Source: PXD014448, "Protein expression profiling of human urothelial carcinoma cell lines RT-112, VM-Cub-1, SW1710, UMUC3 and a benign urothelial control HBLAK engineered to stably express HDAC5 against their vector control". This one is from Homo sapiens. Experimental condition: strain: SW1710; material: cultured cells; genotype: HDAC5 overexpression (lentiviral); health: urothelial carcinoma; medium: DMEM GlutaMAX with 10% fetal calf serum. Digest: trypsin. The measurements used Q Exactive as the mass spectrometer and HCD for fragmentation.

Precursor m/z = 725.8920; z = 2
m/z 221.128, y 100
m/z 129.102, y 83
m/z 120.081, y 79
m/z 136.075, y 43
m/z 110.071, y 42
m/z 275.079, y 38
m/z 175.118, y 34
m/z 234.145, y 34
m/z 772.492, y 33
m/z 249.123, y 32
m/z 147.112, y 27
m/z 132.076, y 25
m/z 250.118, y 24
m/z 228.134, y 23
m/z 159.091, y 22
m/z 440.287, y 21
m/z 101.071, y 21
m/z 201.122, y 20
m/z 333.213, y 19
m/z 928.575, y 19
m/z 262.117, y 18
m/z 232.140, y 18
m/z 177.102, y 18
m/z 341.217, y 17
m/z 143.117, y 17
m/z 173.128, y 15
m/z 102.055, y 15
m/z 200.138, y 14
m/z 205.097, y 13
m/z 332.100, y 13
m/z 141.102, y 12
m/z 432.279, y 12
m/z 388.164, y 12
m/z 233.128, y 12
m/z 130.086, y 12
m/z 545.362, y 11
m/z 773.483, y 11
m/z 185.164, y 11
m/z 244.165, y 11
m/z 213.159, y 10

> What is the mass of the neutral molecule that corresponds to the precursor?
Evaluating 2 × (m/z − 1.00728) gives 1449.769 Da.

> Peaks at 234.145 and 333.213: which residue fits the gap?
The step is 99.068; valine (V) has residue mass 99.068 and matches it.

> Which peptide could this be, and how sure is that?
TFNC[+57.0215]GVGAVLVVSK, very high

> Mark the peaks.
120.081 -> imm(F) | 129.102 -> y1-18 | 130.086 -> y1-17 | 147.112 -> y1 | 221.128 -> a2 | 228.134 -> internal VGA | 234.145 -> y2 | 249.123 -> b2 | 332.100 -> internal NC[+57.0215]G | 333.213 -> y3 | 341.217 -> internal GAVL | 432.279 -> y4 | 545.362 -> y5 | 772.492 -> y8 | 928.575 -> y10

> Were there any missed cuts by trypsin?
None.

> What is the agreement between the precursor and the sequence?
Error in ppm: +3.1 (calculated m/z 725.8898).

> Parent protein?
Trifunctional purine biosynthetic protein adenosine-3 (GART, P22102), residues 730 to 743.